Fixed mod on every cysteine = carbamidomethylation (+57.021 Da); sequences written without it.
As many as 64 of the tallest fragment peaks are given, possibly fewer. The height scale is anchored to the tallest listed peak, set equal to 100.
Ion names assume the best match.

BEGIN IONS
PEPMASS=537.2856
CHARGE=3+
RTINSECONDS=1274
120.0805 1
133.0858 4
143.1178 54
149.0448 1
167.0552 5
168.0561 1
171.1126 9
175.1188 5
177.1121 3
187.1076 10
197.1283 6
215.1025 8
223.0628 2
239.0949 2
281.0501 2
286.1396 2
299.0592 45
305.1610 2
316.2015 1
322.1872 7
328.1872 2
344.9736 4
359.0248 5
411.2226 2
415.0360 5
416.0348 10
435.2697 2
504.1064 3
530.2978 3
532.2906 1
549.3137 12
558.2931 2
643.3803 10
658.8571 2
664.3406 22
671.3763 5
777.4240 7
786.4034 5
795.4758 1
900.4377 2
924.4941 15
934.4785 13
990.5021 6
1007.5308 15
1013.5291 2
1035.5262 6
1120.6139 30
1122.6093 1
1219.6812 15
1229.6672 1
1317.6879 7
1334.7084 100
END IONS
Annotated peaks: no assignments
Peptide call: unknown

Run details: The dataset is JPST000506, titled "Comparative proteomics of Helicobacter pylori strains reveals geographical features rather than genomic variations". The sample: organism: Helicobacter pylori. The proteins underwent trypsin digestion.